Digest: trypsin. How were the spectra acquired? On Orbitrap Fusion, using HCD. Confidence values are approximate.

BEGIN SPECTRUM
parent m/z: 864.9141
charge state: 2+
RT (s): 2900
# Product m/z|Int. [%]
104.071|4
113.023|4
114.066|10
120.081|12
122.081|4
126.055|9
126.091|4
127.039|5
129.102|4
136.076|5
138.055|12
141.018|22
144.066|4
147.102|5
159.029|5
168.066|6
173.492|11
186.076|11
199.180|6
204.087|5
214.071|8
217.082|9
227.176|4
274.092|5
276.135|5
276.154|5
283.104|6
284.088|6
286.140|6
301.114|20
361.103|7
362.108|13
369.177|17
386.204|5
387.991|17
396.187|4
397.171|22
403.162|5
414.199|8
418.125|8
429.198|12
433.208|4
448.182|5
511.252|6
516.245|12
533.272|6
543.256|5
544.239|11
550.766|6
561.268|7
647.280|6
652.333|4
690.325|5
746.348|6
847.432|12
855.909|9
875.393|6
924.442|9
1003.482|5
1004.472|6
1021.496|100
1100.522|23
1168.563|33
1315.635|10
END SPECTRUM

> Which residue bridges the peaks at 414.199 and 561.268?
Peak-to-peak difference 147.069; matches phenylalanine (F), residue mass 147.068.

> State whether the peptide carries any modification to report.
Nope.

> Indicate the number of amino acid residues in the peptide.
Its length is 15 residues.

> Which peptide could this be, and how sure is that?
QGDLFFPGSQNYVEK (prob. 0.99)

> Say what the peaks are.
mz,ion
1021.50,y9
1168.56,y10
397.17,b4-NH3
301.11,b3
120.08,F immonium
544.24,b5-NH3
1315.64,y11
924.44,y8
855.91,precursor-H2O^2+
414.20,b4
561.27,b5
283.10,b3-H2O
1004.47,y9-NH3
647.28,int(PGSQNY)
286.14,int(GDL)
511.25,y9^2+
533.27,a5
284.09,b3-NH3
136.08,Y immonium
690.33,b6-H2O
543.26,b5-H2O
1003.48,y9-H2O
386.20,a4
276.15,y2
396.19,b4-H2O
433.21,int(GDLF)
652.33,y5
129.10,y1-H2O

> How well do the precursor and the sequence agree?
Taking 864.9150 as the calculated m/z, the error equals -1.1 ppm.

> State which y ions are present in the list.
y2, y5, y8, y9, y10 and y11.

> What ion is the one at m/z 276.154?
The peak at m/z 276.154 is assigned to y2, which represents the last 2 residues (EK), charge 1+.